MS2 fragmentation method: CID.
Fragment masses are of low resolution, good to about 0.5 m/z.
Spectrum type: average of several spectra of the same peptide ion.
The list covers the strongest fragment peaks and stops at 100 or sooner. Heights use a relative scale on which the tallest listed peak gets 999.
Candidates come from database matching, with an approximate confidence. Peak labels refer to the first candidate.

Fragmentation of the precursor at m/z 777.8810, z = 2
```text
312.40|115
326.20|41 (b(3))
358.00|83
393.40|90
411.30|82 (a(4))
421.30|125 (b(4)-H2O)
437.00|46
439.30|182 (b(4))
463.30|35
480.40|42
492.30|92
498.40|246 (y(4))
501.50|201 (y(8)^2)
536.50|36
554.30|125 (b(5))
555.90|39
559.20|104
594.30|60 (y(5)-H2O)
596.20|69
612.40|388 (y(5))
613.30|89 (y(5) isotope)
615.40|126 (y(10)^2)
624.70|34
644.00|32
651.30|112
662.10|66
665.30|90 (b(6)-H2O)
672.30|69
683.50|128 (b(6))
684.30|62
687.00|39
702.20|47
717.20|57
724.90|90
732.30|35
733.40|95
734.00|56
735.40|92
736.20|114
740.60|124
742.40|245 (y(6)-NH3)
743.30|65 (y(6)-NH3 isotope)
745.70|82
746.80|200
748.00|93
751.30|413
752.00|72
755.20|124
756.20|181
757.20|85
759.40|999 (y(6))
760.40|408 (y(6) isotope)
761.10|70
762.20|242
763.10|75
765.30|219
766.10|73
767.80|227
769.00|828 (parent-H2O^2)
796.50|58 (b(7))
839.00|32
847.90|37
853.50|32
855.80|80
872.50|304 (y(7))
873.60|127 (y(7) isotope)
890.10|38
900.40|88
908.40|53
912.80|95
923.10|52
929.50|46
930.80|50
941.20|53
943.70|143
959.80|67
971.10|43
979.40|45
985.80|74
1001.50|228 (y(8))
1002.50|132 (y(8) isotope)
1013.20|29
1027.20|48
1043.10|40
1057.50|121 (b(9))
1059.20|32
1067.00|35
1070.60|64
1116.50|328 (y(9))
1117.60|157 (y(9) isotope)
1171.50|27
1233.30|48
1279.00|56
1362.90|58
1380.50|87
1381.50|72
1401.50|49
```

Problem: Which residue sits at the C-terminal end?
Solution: The residue is arginine (R).

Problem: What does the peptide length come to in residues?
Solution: 13 residues long.

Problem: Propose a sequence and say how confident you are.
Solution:
* Q(-17.03)LTIDELFNGEHR (confidence 99%)